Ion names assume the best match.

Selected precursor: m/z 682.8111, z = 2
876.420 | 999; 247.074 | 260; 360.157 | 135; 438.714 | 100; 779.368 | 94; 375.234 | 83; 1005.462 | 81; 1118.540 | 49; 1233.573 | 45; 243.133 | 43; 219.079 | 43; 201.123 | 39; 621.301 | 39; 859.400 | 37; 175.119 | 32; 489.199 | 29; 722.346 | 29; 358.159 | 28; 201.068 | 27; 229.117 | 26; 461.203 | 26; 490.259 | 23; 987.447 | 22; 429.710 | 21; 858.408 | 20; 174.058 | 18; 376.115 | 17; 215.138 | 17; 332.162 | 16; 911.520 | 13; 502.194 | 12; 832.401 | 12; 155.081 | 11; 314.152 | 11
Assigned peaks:
155.081  PG internal
175.119  y1
201.123  SL internal
215.138  LE-CO internal
219.079  a2
229.117  DL internal
243.133  LE internal
247.074  b2
332.162  a3
358.159  DLE internal
360.157  b3
375.234  y3
429.710  y8-H2O++
438.714  y8++
461.203  a4
489.199  b4
490.259  y4
502.194  PGTMD internal
621.301  y5
722.346  y6
779.368  y7
858.408  y8-H2O
859.400  y8-NH3
876.420  y8
987.447  y9-H2O
1005.462  y9
1118.540  y10
1233.573  y11
Shortlist:
- MDLEPGTMDSLR 0.50
- MDLEPGTMDSIR 0.50
Observed mass: 1363.608 Da

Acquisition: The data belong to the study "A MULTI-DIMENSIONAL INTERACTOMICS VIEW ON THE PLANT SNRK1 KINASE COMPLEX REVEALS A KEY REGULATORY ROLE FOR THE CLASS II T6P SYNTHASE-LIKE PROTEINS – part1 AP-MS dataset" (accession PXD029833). The material is from Arabidopsis thaliana. Digestion protease: trypsin.